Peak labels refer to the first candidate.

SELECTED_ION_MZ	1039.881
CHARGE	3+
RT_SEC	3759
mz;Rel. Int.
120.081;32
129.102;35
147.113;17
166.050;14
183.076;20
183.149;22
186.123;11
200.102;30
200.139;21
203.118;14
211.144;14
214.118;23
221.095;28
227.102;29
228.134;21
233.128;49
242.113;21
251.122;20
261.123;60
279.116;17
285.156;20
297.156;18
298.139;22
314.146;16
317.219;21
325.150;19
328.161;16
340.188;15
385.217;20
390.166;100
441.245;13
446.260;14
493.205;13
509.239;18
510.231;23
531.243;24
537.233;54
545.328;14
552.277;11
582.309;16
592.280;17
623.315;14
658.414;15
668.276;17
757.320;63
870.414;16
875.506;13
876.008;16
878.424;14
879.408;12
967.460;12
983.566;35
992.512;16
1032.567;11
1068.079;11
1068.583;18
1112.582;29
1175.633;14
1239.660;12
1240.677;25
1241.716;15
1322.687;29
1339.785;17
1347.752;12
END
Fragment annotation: 147.113 [y1 +K], 317.219 [y3 +GI], 446.260 [y4 +E], 545.328 [y5 +V], 658.414 [y6 +I], 983.566 [y9 +PID], 1339.785 [y12 +VKE], 875.506 [y16++], 1032.567 [y19++ +AEN], 1068.079 [y20++ +A], 1239.660 [y23++ +EDV], 200.102 [b2 +AQ], 314.146 [b4 +GG], 129.102 [y1-H2O], 183.076 [b2-NH3], 509.239 [b6-H2O], 510.231 [b6-NH3], 623.315 [b7-NH3], 214.118 [int. GGV], 298.139 [int. PEA], 328.161 [int. GGVN], 340.188 [int. EPI], 876.008 [y16++ 13C], 1068.583 [y20++ 13C]
Interpretation: AQGGVNIEDVAAENPEAIVKEPIDIVEGIK (confidence 0.90)
PTMs: none
Monoisotopic mass: 3116.6241 Da
Matched intensity: 31%
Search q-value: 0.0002
Source protein: Succinate--CoA ligase [ADP-forming] subunit beta, mitochondrial (Sucla2, Q9Z2I9)
Residues: 186-215
Species: Mus musculus
Precursor neutral mass: 3116.621 Da
Specificity: one end was not made by the enzyme

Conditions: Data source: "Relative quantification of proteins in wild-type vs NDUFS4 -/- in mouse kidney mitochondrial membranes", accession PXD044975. Organism of origin: Mus musculus. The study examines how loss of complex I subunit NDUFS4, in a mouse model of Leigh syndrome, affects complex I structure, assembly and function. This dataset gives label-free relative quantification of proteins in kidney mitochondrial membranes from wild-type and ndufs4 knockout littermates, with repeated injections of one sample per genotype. Kidney mitochondrial membranes (20 µg) digested with trypsin in 0.5% deoxycholate for 48 h; deoxycholate removed by ethyl acetate extraction; nano C18 reverse-phase LC, 84 min gradient; Q Exactive Plus, HCD top-10 DDA, label-free. The sample: material: kidney mitochondrial membranes; genotype: wild type; health: healthy; time: age 4-5 weeks. The proteins had been digested by trypsin. The peptide ions were fragmented by HCD.